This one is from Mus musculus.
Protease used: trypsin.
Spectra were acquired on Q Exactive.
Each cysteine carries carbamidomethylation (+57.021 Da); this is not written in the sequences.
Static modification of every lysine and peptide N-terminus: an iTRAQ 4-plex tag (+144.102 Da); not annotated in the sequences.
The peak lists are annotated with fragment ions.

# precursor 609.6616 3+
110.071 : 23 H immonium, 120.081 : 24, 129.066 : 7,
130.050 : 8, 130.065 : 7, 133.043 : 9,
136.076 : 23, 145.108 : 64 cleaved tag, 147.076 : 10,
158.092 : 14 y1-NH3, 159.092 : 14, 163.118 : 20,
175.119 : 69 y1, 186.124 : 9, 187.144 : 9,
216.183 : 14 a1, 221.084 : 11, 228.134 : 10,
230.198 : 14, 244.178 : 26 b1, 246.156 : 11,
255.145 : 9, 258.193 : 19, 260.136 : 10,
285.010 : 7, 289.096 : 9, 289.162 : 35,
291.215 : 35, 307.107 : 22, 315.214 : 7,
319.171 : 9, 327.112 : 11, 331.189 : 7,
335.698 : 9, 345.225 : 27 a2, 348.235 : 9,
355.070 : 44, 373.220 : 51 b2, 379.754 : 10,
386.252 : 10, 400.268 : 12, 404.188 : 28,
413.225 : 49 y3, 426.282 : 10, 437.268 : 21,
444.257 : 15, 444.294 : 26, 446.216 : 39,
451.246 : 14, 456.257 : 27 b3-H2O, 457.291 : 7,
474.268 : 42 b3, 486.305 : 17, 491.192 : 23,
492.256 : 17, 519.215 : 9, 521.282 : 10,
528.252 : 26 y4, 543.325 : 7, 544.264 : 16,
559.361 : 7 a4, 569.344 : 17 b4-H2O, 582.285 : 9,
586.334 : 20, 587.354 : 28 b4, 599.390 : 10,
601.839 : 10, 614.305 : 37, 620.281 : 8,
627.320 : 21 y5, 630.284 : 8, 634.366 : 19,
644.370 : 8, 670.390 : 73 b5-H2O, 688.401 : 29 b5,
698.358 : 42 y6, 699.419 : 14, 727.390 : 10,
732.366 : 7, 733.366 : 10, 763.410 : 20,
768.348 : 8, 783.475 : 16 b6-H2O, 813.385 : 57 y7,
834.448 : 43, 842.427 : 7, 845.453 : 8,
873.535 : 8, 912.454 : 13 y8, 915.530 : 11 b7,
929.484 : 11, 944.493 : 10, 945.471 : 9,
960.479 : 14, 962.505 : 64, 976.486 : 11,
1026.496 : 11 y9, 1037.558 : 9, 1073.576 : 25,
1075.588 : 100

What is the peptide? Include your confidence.
VETITLNVDAVDTHR
Est. probability: 99%
Other contenders: none close

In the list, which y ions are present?
y1, y3, y4, y5, y6, y7, y8 and y9.